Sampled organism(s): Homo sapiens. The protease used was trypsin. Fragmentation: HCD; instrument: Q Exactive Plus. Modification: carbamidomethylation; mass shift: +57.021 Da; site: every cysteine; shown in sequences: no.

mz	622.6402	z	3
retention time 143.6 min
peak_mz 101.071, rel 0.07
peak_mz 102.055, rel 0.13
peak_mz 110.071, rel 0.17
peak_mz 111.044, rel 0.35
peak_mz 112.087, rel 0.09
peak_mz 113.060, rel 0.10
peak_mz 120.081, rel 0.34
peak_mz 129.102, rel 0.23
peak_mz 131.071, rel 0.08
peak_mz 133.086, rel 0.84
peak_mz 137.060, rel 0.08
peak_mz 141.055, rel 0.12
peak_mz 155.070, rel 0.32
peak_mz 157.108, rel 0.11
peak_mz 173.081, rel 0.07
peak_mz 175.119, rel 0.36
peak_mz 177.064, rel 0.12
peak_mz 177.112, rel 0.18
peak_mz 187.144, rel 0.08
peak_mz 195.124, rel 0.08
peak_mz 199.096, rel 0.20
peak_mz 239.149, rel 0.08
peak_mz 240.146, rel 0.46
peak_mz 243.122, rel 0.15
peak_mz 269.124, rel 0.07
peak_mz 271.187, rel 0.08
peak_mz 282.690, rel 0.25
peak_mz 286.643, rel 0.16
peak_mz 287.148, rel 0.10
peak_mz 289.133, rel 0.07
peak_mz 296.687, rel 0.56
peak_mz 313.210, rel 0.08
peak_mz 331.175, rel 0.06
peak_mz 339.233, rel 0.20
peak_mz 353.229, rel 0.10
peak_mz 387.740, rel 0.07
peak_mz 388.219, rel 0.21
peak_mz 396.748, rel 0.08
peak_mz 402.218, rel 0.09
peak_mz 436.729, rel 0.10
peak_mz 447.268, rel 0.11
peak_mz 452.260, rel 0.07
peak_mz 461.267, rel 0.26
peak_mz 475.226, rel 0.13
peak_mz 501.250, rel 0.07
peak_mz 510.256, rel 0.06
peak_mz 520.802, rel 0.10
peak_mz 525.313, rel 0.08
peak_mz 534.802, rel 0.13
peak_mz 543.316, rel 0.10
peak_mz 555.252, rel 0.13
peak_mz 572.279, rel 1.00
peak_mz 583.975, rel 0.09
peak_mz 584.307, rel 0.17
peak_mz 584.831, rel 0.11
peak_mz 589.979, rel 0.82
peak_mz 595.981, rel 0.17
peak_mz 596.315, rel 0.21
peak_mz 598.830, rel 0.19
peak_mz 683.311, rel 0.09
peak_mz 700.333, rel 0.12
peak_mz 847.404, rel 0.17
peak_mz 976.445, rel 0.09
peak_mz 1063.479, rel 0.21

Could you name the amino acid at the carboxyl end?
It is arginine (R).

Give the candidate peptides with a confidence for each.
RRPS(+79.97)LLSEFQPGNER
Est. probability: 0.99

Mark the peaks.
175.119: y_1 | 475.226: y_4 | 572.279: y_5 | 286.643: y_5^2 | 700.333: y_6 | 847.404: y_7 | 976.445: y_8 | 1063.479: y_9 | 313.210: b_2 | 157.108: b_2^2 | 289.133: b_4^2 | 402.218: b_6^2 | 510.256: b_8^2 | 555.252: y_5-NH3 | 683.311: y_6-NH3 | 240.146: b_4-H3PO4^2 | 296.687: b_5-H3PO4^2 | 353.229: b_6-H3PO4^2 | 396.748: b_7-H3PO4^2 | 436.729: b_7-H2O^2 | 461.267: b_8-H3PO4^2 | 501.250: b_8-H2O^2 | 534.802: b_9-H3PO4^2 | 598.830: b_10-H3PO4^2 | 589.979: precursor-H3PO4^3 | 269.124: internal-PGN | 101.071: immonium Q | 102.055: immonium E | 112.087: immonium R-NH3 | 120.081: immonium F

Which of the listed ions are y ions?
y1, y4, y5, y6, y7, y8 and y9.

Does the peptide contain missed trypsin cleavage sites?
1 skipped, after R1.

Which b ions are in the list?
b2, b4, b6 and b8.